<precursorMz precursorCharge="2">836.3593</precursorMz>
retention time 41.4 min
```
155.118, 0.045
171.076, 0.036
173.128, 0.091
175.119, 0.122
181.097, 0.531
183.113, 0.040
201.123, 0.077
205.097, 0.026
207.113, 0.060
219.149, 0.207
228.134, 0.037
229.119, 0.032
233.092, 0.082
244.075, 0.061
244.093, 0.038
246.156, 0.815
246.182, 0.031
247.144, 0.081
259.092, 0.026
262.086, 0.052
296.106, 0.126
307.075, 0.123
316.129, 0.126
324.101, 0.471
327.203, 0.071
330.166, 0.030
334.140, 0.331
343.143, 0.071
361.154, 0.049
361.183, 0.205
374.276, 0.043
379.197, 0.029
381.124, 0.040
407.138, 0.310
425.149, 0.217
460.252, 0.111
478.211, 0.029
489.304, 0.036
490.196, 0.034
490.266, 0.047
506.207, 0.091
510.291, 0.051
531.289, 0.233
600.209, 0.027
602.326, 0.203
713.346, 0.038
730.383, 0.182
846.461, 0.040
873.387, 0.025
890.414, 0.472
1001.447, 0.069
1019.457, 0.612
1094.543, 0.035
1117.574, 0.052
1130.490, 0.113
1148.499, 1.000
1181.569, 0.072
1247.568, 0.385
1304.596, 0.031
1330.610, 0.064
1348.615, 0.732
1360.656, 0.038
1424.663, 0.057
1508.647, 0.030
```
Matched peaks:
  175.119 y1
  246.156 y2
  361.183 y3
  460.252 y4
  531.289 y5
  602.326 y6
  730.383 y7
  890.414 y8
  1019.457 y9
  1148.499 y10
  1247.568 y11
  1348.615 y12
  1508.647 y13
  324.101 b2
  425.149 b3
  873.387 y8-NH3
  1001.447 y9-H2O
  1130.490 y10-H2O
  1330.610 y12-H2O
  407.138 b3-H2O
  506.207 b4-H2O
  296.106 a2
  173.128 int(TV-CO)
  183.113 int(TV-H2O)
  201.123 int(TV)
  229.119 int(VE)
  244.075 int(C(cam)T-H2O)
  259.092 int(EE)
  262.086 int(C(cam)T)
  330.166 int(TVE)
  343.143 int(C(cam)TV-H2O)
  361.154 int(C(cam)TV)
  490.196 int(C(cam)TVE)
Suggested sequence: YC(cam)TVEEC(cam)QAAVDAR
Est. probability: 0.99
PTMs: carbamidomethylation on C2 and carbamidomethylation on C7
Theoretical neutral mass: 1670.7029 Da
Bond coverage: 13 of 13
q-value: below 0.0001
From protein: Polyadenylate-binding protein, putative (EHI_198750, C4LWS1)
Position in protein: 154-167
Precursor neutral mass: 1670.704 Da

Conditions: The sample is from Entamoeba histolytica HM-1:IMSS. Conditions of this sample: strain: HM-1:IMSS; material: trophozoites; genotype: empty vector (pEhEx-HA mock); treatment: DSP crosslinking; medium: BIS medium; extract: anti-HA co-immunoprecipitation eluate. Cleaved with trypsin. Spectra were acquired on Orbitrap Fusion Lumos.